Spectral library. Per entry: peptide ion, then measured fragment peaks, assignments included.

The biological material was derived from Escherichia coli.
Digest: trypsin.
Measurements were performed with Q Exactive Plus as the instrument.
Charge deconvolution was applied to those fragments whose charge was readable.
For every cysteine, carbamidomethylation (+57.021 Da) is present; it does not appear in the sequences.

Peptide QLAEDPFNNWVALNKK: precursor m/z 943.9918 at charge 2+
1886.9730:49 precursor;1868.9590:88;1645.8091:8 y14;1575.7502:4;1574.7664:5;1446.7360:7
1445.7590:11 y12;1428.7450:1 y12-NH3;1330.7267:100 y11;1313.6969:3 y11-NH3;1233.6692:2 y10;1198.4963:2 b10-NH3
1086.5977:6 y9;972.5636:5 y8;935.9785:35;926.9704:5;926.4755:2;879.9520:1 y15(2+)
858.5291:2 y7;823.4120:8 y14(2+);787.9016:3 y13(2+);758.3622:2 internal-PFNNWV;723.8837:4;723.3724:5 y12(2+)
672.4412:7 y6;657.3535:3 y11-NH3(2+);634.0571:2;573.3732:17 y5;568.6392:1;557.2560:7 b5
540.2337:1 b5-NH3;539.2436:18 b5-H2O;502.3342:4 y4;442.2296:2 b4;440.4861:1;425.2033:2 b4-NH3
424.2200:2 b4-H2O;389.2501:7 y3;372.2217:1 y3-NH3;316.1145:8 internal-AED;313.1872:11 b3;296.1610:6 b3-NH3
275.2077:2 y2;268.1652:1;245.0767:2 internal-ED;243.1456:6 internal-NK;242.1496:14 b2;226.1188:2
224.1396:3 b2-H2O;214.1552:19 a2;212.0217:1;201.0872:6 internal-AE;197.1289:8;196.1450:2
178.0541:1;158.5070:3;152.0571:2;143.5997:1;129.1020:5 y1-H2O
Assignment confidence: 0.99

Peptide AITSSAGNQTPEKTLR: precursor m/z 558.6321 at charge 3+
1489.7560:100 y14;1391.7219:3;1313.3755:3;1301.6788:41 y12;1116.6152:61;887.4988:20
872.4198:8;844.4869:5 y7;774.4151:7;743.4387:25 y6;736.8682:6 y14-NH3(2+);694.8572:24 y13(2+)
688.3318:4;658.3328:17;657.3276:7;645.3982:5;634.1862:3;607.8244:8 y11(2+)
572.3113:15 y10(2+);549.7892:3;549.2266:3;541.2665:3;540.7720:3;533.5710:4
520.0031:5;508.3006:4;494.2478:4;401.1113:7;372.7224:3;358.1574:6
230.1500:6 internal-KT;215.1398:4 internal-IT;204.7954:3;192.4368:3;185.1286:19 b2;175.1191:6 y1
158.5391:7;158.5270:3;157.1338:63 a2;152.0570:3;135.7571:3;129.1024:22
126.3368:2
Assignment confidence: 0.99